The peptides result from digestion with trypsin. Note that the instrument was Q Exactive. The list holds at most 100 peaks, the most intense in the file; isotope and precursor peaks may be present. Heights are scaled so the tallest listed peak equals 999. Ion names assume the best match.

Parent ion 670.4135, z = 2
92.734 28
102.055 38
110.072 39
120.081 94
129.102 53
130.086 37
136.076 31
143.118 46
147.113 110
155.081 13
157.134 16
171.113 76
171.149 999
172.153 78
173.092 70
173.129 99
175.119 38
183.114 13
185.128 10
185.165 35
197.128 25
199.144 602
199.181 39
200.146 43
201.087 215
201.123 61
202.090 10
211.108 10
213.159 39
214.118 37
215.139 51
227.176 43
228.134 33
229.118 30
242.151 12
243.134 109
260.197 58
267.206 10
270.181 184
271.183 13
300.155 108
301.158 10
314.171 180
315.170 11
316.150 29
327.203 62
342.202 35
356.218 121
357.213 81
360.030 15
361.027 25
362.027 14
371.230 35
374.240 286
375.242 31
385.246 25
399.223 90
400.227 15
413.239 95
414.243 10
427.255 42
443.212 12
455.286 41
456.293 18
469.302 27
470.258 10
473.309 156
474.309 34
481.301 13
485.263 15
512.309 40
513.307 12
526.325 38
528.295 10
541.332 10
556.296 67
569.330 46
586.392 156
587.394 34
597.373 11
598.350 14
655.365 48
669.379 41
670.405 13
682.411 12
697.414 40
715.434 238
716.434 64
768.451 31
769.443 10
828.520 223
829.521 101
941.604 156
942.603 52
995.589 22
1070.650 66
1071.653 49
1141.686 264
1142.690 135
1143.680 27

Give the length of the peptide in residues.
Residue count: 12.

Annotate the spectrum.
mz,ion
147.113,y1
260.197,y2
374.240,y3
473.309,y4
586.392,y5
715.434,y6
828.520,y7
941.604,y8
1070.650,y9
1141.686,y10
199.144,b2
270.181,b3
399.223,b4
512.309,b5
129.102,y1-H2O
130.086,y1-NH3
357.213,y3-NH3
171.149,a2
371.230,a4
143.118,internal VA-CO
171.113,internal VA
173.092,internal AE-CO
185.165,internal LV-CO
199.181,internal LL-CO
201.087,internal AE
213.159,internal LV
214.118,internal VN
215.139,internal EL-CO
227.176,internal LL
228.134,internal NL
243.134,internal EL
300.155,internal VAE
314.171,internal AEL
327.203,internal LVN
342.202,internal ELV
356.218,internal ELL
413.239,internal VAEL
427.255,internal AELL
455.286,internal LELV
469.302,internal LLEL
485.263,internal ELLE
102.055,immonium E
172.153,a2 isotope
200.146,b2 isotope
202.090,internal AE isotope
271.183,b3 isotope
301.158,internal VAE isotope
375.242,y3 isotope
400.227,b4 isotope
414.243,internal VAEL isotope
456.293,internal LELV isotope
474.309,y4 isotope
513.307,b5 isotope
587.394,y5 isotope
716.434,y6 isotope
829.521,y7 isotope
942.603,y8 isotope
1071.653,y9 isotope
1142.690,y10 isotope

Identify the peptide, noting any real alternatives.
VVAELLELVNLK, probability 99%